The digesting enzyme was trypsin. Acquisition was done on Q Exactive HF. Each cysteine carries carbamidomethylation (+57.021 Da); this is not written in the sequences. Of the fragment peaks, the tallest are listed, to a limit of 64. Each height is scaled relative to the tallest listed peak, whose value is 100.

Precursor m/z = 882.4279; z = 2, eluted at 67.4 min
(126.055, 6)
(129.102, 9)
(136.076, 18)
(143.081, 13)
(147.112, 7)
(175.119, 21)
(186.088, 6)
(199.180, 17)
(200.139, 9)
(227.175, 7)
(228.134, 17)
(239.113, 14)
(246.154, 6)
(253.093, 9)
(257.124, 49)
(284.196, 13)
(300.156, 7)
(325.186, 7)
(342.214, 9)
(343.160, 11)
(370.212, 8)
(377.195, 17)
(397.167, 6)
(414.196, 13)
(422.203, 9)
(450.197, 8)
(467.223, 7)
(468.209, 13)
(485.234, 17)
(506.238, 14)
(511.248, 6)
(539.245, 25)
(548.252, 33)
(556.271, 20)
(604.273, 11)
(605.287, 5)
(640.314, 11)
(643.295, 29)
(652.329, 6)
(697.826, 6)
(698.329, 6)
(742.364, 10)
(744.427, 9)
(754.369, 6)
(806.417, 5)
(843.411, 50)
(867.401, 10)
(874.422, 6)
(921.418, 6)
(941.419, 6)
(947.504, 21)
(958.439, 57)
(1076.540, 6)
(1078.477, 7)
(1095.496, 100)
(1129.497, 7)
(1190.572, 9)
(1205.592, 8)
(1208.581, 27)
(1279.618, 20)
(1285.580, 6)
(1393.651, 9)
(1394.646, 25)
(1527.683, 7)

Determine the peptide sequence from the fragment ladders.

The 2+ precursor ion, m/z 882.4279, has neutral mass 1762.841 Da.

Starting from water plus a proton (19.018), the y series reads from the C-terminus:
y1 175.119: +156.101 = R
y2 246.154: +71.035 = A
y3 377.195: +131.041 = M
y4 506.238: +129.043 = E
y5 643.295: +137.057 = H
y6 742.364: +99.069 = V
y7 843.411: +101.047 = T
y8 958.439: +115.028 = D
y9 1095.496: +137.057 = H
y10 1208.581: +113.085 = L/I
y11 1279.618: +71.037 = A
y12 1394.646: +115.028 = D
The last y ion falls 369.20 short of MH+, which corresponds to a gap (residues unknown)

b fragments, read from the N-terminus, starting with one proton (1.007):
b2 143.081: +142.074 = tentatively A + A
b3 257.124: +114.043 = N
b4 370.212: +113.088 = L/I
b5 485.234: +115.022 = D
b6 556.271: +71.037 = A
b8 806.417: +250.146 = a gap (could be H + L/I, in either order)

That gives <gap 142.074>NLDALHDTVHEMAR; these steps do not settle the rest. L is written for L/I.

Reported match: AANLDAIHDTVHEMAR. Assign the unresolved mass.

142.074: AA, 142.074 by calculation
Total: 1762.842 Da calculated, 1762.841 Da from the precursor.

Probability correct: 0.99
Peaks accounted for:
* 175.119 = y(1) +R
* 246.154 = y(2) +A
* 377.195 = y(3) +M
* 506.238 = y(4) +E
* 643.295 = y(5) +H
* 742.364 = y(6) +V
* 843.411 = y(7) +T
* 958.439 = y(8) +D
* 1095.496 = y(9) +H
* 548.252 = y(9)++
* 1208.581 = y(10) +I
* 1279.618 = y(11) +A
* 640.314 = y(11)++
* 1394.646 = y(12) +D
* 697.826 = y(12)++
* 754.369 = y(13)++ +L
* 143.081 = b(2) +AA
* 257.124 = b(3) +N
* 370.212 = b(4) +L
* 485.234 = b(5) +D
* 556.271 = b(6) +A
* 806.417 = b(8) +IH
* 941.419 = y(8)-NH3
* 1078.477 = y(9)-NH3
* 1190.572 = y(10)-H2O
* 239.113 = b(3)-H2O
* 467.223 = b(5)-H2O
* 468.209 = b(5)-NH3
* 539.245 = b(6)-NH3
* 652.329 = b(7)-NH3
* 342.214 = a(4)
* 186.088 = int AN
* 200.139 = int NL-CO
* 228.134 = int NL
* 253.093 = int HD
* 300.156 = int LDA
* 343.160 = int NLD
* 414.196 = int ANLD
* 698.329 = y(12)++ 13C